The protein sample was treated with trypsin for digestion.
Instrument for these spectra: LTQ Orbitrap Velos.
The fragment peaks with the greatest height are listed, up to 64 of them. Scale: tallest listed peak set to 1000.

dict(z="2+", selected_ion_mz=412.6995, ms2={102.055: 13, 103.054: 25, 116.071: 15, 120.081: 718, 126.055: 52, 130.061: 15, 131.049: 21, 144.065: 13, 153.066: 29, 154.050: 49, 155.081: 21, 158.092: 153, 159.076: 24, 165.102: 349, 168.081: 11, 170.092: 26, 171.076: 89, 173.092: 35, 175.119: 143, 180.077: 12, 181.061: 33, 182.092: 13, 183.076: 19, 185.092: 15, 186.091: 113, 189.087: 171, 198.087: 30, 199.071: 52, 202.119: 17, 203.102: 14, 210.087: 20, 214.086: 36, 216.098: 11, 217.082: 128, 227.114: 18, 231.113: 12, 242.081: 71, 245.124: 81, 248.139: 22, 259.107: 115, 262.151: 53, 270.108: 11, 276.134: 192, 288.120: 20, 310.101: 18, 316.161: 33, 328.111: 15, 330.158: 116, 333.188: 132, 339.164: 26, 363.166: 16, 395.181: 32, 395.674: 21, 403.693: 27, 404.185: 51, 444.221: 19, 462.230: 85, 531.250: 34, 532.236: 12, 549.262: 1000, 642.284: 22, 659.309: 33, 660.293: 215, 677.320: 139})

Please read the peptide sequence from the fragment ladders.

Precursor neutral mass is 823.384 Da (m/z 412.6995, charge state 2+).

y series from the C-terminal end, starting value H2O + H+ (19.018):
y1 175.119: +156.101 = R
y2 262.151: +87.032 = S
y3 333.188: +71.037 = A
y4 462.230: +129.042 = E
y5 549.262: +87.032 = S
y6 677.320: +128.058 = Q
Taking the last y ion from MH+ leaves 147.07 = F

From a start of one proton (1.007), the b ions read from the N-terminal end:
b2 276.134: +275.127 = a gap that could be F + Q, or K + M(+15.99)
b3 363.166: +87.032 = S

Result: FQSEASR, 823.382 Da (calculated).

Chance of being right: 99%
Explained peaks:
102.055 → imm(E)
120.081 → imm(F)
158.092 → y1-17
159.076 → int. AS
175.119 → y1
189.087 → int. SE-28
198.087 → int. QS-18
199.071 → int. SE-18
216.098 → int. QS
217.082 → int. SE
245.124 → y2-17
248.139 → a2
259.107 → b2-17
262.151 → y2
270.108 → int. SEA-18
276.134 → b2
288.120 → int. SEA
316.161 → y3-17
330.158 → y6-18(2+)
333.188 → y3
339.164 → y6(2+)
363.166 → b3
403.693 → parent-18(2+)
404.185 → parent-17(2+)
444.221 → y4-18
462.230 → y4
531.250 → y5-18
532.236 → y5-17
549.262 → y5
659.309 → y6-18
660.293 → y6-17
677.320 → y6